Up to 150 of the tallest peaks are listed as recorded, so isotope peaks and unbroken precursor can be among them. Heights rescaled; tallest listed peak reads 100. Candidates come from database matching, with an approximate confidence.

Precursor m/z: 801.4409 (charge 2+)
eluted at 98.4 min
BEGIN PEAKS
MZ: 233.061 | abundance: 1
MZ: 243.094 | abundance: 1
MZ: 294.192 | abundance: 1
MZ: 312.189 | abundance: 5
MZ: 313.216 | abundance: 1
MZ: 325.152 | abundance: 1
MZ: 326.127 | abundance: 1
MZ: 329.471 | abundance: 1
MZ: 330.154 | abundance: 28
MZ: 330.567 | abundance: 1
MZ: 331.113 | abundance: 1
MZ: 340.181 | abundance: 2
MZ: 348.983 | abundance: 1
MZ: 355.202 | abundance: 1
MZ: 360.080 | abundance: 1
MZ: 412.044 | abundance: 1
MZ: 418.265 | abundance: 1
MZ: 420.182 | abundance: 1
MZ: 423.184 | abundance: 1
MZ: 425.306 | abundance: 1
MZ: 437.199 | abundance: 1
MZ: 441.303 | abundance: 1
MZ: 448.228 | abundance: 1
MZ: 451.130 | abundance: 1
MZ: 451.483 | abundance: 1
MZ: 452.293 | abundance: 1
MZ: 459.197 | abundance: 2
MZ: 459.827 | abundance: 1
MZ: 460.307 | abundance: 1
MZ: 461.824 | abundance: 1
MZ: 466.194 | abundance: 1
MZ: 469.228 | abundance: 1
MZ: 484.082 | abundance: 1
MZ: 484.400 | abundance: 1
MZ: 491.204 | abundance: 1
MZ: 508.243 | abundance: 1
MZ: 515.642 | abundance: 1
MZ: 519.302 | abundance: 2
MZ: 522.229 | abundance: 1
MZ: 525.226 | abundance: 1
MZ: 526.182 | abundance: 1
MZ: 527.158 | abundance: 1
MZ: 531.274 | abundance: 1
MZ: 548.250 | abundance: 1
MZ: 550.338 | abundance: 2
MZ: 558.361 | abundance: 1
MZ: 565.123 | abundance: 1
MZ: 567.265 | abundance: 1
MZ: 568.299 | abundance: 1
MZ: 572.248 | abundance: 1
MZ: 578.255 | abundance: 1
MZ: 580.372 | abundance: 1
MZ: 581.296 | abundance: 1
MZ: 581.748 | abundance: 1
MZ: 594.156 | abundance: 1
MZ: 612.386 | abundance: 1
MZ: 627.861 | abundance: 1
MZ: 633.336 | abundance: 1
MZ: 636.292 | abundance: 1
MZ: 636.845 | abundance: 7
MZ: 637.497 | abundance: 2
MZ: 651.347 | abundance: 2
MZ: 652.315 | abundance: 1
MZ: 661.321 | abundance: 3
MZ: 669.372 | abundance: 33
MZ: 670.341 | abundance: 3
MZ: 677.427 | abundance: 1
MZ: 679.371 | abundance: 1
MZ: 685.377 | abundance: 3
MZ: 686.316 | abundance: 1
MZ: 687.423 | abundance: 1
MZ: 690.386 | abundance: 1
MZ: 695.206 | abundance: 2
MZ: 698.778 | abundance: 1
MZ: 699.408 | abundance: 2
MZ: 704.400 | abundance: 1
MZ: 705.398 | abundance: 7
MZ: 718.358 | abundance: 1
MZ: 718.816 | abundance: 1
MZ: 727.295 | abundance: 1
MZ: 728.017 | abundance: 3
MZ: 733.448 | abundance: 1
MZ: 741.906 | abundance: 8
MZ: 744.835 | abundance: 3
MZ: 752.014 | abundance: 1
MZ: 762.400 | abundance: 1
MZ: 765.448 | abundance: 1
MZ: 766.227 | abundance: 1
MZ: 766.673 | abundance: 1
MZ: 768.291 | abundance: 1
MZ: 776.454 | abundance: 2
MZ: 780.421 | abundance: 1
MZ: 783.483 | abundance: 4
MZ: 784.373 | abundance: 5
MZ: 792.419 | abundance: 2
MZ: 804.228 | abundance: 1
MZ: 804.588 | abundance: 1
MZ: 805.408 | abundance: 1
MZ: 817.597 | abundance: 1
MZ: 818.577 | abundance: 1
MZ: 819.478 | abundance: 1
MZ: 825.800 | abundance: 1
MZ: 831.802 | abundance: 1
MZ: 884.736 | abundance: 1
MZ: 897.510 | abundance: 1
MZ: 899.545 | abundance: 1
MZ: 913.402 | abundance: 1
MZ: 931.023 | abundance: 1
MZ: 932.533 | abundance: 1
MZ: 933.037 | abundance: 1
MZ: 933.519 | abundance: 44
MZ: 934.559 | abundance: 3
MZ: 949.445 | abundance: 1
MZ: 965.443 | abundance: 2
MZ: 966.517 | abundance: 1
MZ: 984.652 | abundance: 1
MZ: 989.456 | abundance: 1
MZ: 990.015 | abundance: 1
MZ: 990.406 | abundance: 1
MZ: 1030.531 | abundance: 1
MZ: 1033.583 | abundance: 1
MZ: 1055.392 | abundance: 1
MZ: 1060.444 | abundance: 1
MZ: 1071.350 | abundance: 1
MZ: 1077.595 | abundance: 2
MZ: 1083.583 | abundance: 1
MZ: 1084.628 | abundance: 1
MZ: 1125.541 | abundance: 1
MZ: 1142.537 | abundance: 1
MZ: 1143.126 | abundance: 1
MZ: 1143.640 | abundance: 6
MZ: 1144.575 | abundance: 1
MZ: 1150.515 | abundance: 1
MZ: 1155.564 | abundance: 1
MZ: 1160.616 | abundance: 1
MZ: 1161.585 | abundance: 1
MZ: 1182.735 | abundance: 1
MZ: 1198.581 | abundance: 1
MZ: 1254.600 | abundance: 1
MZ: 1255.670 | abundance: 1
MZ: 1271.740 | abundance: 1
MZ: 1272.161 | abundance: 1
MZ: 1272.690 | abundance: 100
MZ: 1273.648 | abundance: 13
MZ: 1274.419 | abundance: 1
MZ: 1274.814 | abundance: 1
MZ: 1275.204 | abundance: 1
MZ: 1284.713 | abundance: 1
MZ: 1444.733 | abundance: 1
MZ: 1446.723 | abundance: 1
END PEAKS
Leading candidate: [+304.2071]-DVWVEPLEPLT, secure, 99%
Formula: C69[13C]7H117N13[15N]2O22; Calculated monoisotopic mass: 1600.8673 Da; Cleavages seen: 6 of 10; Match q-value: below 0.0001; Observed mass: 1600.867 Da
Labelled peaks:
- y6, 669.372
- y8, 897.510
- y9, 1083.583
- b2, 519.302
- b3, 705.398
- b5, 933.519
- b6, 1030.531
- b7, 1143.640
- b8, 1272.690
- y3-H2O, 312.189
- y6-H2O, 651.347
- y7-H2O, 780.421
- a3, 677.427
- prec-H2O^2, 792.419
- internal-EPLE, 469.228

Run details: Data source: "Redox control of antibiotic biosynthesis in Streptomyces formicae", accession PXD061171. The sample analysed here came from Streptomyces formicae. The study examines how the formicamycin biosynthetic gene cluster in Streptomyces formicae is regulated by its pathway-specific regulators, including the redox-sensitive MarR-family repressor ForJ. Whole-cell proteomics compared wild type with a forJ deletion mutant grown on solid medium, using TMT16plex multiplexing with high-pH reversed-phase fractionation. Experimental condition: material: whole-cell biomass; medium: SFM agar; time: 5 days growth. The enzyme used for digestion was trypsin. Tandem mass spectra were obtained on Orbitrap Eclipse by means of CID fragmentation.